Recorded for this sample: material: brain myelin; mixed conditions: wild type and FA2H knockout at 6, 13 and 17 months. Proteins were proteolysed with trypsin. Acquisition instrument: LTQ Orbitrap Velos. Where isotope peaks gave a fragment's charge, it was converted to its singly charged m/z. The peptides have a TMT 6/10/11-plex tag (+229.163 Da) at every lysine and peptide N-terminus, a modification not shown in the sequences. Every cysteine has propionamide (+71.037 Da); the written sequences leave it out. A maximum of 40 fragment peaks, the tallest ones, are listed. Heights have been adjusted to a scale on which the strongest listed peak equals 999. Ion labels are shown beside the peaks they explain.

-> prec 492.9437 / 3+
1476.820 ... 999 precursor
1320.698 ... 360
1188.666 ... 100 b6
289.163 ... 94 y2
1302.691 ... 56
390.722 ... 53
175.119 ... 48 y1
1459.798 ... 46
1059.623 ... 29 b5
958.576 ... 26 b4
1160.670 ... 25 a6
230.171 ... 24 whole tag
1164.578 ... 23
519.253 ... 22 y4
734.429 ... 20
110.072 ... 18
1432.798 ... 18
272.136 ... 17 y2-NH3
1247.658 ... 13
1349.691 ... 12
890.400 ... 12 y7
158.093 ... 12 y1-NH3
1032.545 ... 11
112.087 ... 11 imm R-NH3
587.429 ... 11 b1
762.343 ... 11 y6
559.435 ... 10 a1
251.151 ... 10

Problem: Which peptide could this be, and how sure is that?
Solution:
1. KQNETENR, very strong

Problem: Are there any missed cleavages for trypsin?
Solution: The chain stayed uncut after K1, which makes 1.

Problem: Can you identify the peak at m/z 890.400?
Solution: m/z 890.400 represents y7, namely the last 7 residues (QNETENR), charge 1+.

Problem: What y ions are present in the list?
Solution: y1, y2, y4, y6 and y7.